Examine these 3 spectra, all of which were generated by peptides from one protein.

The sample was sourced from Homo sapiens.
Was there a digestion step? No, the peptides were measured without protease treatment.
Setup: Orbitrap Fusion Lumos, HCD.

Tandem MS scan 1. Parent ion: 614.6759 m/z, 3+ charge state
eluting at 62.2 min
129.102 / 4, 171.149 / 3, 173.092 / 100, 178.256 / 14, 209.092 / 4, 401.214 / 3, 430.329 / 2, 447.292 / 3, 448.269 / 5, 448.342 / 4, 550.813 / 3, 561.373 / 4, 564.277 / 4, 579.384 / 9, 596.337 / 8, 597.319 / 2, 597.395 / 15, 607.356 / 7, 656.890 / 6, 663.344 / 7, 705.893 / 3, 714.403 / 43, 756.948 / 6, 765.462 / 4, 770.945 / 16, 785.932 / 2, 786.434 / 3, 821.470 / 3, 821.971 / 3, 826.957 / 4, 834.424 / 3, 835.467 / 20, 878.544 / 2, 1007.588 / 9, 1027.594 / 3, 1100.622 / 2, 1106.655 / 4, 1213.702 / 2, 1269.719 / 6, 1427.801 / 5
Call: TGNKYVPRAILVDLEPG (99%)
Fragment matches: 173.092 y2, 401.214 b4, 550.813 b10 2+, 564.277 b5, 607.356 b11 2+, 656.890 b12 2+, 663.344 b6, 705.893 b13-NH3 2+, 714.403 b13 2+, 770.945 b14 2+, 826.957 b15-NH3 2+, 835.467 b15 2+, 1100.622 b10, 1213.702 b11, 1427.801 b13

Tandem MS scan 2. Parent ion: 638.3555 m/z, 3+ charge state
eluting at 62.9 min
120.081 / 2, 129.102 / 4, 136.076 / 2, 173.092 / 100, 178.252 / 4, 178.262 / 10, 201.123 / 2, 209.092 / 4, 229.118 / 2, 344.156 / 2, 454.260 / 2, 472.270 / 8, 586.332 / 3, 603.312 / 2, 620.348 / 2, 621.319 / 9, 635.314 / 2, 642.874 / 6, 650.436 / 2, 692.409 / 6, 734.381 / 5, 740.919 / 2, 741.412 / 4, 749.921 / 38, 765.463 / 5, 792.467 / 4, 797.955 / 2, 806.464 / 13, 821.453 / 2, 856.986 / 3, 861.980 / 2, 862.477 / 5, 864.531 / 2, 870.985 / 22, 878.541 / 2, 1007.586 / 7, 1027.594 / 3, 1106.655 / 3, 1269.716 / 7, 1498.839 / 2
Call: ATGNKYVPRAILVDLEPG (99%)
Fragment matches: 136.076 imm(Y), 173.092 b2, 201.123 DL-CO internal, 229.118 DL internal, 344.156 b4, 586.332 b11 2+, 635.314 b6, 642.874 b12 2+, 650.436 PRAILV internal, 692.409 b13 2+, 734.381 b7, 740.919 b14-H2O 2+, 741.412 b14-NH3 2+, 749.921 b14 2+, 797.955 b15-NH3 2+, 806.464 b15 2+, 861.980 b16-H2O 2+, 862.477 b16-NH3 2+, 870.985 b16 2+, 1498.839 b14

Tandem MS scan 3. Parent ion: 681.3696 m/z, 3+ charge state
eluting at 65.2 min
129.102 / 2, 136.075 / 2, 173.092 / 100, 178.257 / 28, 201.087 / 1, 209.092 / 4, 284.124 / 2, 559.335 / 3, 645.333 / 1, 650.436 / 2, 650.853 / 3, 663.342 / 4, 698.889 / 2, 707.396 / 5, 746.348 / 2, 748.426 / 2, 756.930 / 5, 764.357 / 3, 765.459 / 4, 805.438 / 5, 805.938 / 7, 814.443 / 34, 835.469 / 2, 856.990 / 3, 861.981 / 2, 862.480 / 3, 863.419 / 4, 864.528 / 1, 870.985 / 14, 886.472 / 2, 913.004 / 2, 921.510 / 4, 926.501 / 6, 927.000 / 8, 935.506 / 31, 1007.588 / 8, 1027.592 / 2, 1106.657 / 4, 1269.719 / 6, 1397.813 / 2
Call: EATGNKYVPRAILVDLEPG (99%)
Fragment matches: 136.075 imm(Y), 173.092 y2, 201.087 b2, 284.124 b3-H2O, 650.436 PRAILV internal, 650.853 b12 2+, 707.396 b13 2+, 746.348 b7-H2O, 756.930 b14 2+, 764.357 b7, 805.438 b15-H2O 2+, 805.938 b15-H2O 2+ iso1, 814.443 b15 2+, 861.981 b16-H2O 2+, 862.480 b16-H2O 2+ iso1, 863.419 b8, 870.985 b16 2+, 913.004 y17-NH3 2+, 921.510 y17 2+, 927.000 b17-NH3 2+, 935.506 b17 2+

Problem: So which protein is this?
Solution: Tubulin beta-2B chain (TUBB2B, Q9BVA1).

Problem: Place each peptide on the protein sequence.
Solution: EATGNKYVPRAILVDLEPG (53-71), ATGNKYVPRAILVDLEPG (54-71), TGNKYVPRAILVDLEPG (55-71).

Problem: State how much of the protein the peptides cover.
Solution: They cover 19 of 445 residues (4%).